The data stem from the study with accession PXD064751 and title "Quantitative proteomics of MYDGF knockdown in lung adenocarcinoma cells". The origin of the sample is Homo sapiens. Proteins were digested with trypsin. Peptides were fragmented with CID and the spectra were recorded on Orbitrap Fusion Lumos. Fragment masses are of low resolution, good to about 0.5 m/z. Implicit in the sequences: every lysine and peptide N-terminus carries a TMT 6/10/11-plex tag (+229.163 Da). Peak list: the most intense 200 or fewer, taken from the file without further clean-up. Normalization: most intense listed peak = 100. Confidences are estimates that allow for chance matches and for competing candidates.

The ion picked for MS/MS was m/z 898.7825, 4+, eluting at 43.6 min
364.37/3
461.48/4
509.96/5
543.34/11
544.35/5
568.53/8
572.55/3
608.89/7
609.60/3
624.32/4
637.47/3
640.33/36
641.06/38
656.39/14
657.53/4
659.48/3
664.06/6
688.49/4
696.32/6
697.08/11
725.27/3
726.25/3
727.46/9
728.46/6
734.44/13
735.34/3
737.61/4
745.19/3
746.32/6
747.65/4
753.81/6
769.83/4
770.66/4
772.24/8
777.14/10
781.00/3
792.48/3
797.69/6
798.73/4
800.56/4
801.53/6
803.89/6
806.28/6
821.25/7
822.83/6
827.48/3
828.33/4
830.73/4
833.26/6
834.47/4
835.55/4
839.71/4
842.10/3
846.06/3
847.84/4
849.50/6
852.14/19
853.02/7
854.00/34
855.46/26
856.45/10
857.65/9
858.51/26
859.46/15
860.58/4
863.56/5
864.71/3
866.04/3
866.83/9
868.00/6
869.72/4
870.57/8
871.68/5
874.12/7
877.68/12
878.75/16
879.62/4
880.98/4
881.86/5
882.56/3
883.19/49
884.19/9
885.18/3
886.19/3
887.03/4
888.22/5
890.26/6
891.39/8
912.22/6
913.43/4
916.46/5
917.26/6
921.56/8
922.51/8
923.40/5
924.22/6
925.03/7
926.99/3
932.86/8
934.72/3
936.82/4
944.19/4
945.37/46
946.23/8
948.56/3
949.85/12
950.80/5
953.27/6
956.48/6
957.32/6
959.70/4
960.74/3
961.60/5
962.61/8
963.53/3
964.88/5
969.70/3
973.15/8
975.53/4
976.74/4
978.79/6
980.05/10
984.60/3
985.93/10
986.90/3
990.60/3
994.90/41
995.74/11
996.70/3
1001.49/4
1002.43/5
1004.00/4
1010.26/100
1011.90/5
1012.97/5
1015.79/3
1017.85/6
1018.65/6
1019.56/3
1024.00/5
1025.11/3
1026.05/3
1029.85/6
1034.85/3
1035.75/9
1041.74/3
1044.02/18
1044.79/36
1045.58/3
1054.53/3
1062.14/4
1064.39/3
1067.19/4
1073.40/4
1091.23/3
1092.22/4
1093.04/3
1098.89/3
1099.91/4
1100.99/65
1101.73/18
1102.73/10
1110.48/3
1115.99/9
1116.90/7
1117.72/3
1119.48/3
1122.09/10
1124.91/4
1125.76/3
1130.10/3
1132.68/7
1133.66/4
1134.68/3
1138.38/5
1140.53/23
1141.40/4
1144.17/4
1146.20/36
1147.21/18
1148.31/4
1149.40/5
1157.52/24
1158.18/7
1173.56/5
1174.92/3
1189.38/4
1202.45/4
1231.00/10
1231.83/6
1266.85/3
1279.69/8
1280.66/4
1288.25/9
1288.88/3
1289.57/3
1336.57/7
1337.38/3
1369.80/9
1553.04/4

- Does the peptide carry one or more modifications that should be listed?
  Negative.

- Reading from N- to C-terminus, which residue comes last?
  Arginine, R.

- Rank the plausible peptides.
  NAQLAQYNFILVVGEKEKISGTVNIR (99%)

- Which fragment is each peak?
  543.34 -> b3, 544.35 -> b3 13C, 640.33 -> b9 2+, 656.39 -> b4, 657.53 -> b4 13C, 727.46 -> b5, 734.44 -> y16 3+, 746.32 -> y7, 855.46 -> b6, 856.45 -> b6 13C, 945.37 -> y13 2+ or b15 2+, 994.90 -> y14 2+, 1044.02 -> y15 2+, 1100.99 -> y16 2+, 1157.52 -> y17 2+, 1231.00 -> y18 2+, 1279.69 -> b9, 1280.66 -> b9 13C, 1288.25 -> y19 2+, 1369.80 -> y20 2+

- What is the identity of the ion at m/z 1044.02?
  m/z 1044.02 corresponds to y15 2+, i.e. the last 15 residues (VVGEKEKISGTVNIR), charge 2+.